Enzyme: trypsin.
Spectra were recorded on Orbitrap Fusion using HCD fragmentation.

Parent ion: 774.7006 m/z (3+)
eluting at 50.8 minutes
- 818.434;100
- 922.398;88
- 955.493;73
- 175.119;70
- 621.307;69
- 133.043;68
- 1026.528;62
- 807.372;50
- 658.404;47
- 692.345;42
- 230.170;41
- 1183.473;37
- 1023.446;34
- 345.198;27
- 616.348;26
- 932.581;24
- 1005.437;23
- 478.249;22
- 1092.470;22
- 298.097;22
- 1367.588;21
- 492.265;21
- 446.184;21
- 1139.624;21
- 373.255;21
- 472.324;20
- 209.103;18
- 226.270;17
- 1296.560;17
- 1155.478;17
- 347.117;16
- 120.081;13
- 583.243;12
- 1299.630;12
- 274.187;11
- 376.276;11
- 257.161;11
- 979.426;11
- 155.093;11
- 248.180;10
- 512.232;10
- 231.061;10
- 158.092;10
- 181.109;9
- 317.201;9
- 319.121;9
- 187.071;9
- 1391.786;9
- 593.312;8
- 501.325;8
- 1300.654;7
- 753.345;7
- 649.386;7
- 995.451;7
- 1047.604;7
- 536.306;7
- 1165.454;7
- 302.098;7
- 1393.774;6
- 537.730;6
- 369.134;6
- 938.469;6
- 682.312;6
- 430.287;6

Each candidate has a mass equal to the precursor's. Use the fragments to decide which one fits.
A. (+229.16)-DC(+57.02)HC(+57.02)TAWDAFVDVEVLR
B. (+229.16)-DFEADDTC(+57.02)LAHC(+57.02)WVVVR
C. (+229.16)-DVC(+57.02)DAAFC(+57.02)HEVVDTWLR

(+229.16)-DFEADDTC(+57.02)LAHC(+57.02)WVVVR, listed as B.

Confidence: confident
Assignments:
120.081,immonium F
133.043,immonium C(cam)
158.092,y1-NH3
175.119,y1
181.109,AH-CO internal
187.071,AD internal
209.103,AH internal
230.170,whole tag
231.061,DD internal
257.161,y2-NH3
274.187,y2
298.097,HC(+57.02) internal
302.098,ADD internal
317.201,a1
319.121,C(+57.02)W-CO internal
345.198,b1
347.117,C(+57.02)W internal
369.134,AHC(+57.02) internal
373.255,y3
446.184,C(+57.02)WV internal
472.324,y4
478.249,y7(2+)
492.265,b2
583.243,HC(+57.02)WV internal
593.312,a3
621.307,b3
658.404,y5
692.345,b4
807.372,b5
818.434,y6
922.398,b6
938.469,y7-NH3
955.493,y7
995.451,a7
1005.437,b7-H2O
1023.446,b7
1026.528,y8
1155.478,a8
1183.473,b8
1296.560,b9
1367.588,b10